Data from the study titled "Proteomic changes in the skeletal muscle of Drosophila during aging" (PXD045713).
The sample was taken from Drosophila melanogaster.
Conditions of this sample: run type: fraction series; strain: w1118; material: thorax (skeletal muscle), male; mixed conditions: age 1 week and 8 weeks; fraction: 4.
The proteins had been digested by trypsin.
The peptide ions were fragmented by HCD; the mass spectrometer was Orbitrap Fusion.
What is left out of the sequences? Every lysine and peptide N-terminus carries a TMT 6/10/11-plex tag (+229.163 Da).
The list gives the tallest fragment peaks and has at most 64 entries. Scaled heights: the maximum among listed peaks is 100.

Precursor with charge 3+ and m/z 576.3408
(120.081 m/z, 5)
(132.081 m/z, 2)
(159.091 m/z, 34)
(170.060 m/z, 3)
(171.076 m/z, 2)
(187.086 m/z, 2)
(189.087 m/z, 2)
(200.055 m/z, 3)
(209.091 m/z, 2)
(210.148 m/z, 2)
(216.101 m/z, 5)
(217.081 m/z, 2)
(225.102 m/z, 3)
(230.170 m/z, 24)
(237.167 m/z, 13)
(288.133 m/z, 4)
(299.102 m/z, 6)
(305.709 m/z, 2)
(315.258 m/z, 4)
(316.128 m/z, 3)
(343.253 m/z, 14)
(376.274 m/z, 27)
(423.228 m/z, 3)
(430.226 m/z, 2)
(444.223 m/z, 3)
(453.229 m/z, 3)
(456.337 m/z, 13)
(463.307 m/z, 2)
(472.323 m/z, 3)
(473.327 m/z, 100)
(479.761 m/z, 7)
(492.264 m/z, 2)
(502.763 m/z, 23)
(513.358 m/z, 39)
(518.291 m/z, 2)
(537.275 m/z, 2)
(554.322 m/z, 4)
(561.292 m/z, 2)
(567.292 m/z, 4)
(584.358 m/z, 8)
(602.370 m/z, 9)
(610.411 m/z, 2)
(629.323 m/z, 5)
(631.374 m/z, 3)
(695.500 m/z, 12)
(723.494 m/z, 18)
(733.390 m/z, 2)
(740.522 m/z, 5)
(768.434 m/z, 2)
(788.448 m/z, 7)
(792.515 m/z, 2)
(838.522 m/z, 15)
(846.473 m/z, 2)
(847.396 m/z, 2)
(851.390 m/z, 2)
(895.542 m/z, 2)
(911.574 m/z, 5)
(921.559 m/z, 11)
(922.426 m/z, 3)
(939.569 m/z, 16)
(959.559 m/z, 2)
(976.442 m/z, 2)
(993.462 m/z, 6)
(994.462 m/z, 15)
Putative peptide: LLGPLDTWEPK - 99%
Mods: only the fixed ones | Elemental formula: C76[13C]8H133N15[15N]2O21 | Neutral mass: 1726.001 Da | Order taken from the database: none
Fragment assignments: 159.091: W immonium | 189.087: int. DT-CO | 217.081: int. DT | 230.170: whole tag | 237.167: y(2)++ | 288.133: int. TW | 315.258: a(1) | 316.128: int. WE | 343.253: b(1) | 376.274: y(1) | 456.337: b(2) | 473.327: y(2) | 502.763: y(6)++ | 513.358: b(3) | 584.358: y(3)-H2O | 602.370: y(3) | 610.411: b(4) | 695.500: a(5) | 723.494: b(5) | 788.448: y(4) | 838.522: b(6) | 911.574: a(7) | 921.559: b(7)-H2O | 939.569: b(7)